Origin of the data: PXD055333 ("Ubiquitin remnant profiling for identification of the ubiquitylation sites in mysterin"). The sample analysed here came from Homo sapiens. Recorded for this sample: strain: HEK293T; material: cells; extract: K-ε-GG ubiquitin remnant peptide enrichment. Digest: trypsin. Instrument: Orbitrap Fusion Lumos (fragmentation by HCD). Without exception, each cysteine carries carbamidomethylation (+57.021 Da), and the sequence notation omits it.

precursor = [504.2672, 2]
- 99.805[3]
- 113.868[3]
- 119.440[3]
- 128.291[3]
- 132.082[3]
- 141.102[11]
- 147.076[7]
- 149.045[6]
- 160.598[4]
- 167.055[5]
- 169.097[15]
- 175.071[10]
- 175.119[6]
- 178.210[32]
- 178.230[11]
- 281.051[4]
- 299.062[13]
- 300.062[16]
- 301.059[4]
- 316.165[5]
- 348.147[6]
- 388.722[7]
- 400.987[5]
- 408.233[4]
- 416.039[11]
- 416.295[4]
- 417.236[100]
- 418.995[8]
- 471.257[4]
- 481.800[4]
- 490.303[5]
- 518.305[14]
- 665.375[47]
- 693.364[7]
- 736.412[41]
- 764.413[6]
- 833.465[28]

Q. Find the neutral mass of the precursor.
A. 1006.520 Da, found by subtracting 1.00728 from the m/z and multiplying the difference by 2.

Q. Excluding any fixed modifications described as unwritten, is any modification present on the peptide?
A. Yes. Modification(s): a diglycine remnant of ubiquitin on K7.

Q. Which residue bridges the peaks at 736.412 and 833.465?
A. The gap is 97.053, which matches proline (P), residue mass 97.053.

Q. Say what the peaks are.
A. 175.119: y1 +R, 518.305: y3 +TK[GG], 665.375: y4 +F, 736.412: y5 +A, 833.465: y6 +P, 417.236: y6^2, 175.071: b2 +SS, 408.233: y6-H2O^2, 147.076: a2, 141.102: int(PA-CO), 169.097: int(PA), 316.165: int(PAF)

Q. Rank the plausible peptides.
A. SSPAFTK[GG]R [99%]

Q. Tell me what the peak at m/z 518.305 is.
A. It is y3 at m/z 518.305: the last 3 residues (TKR), charge 1+.

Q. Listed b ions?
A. b2.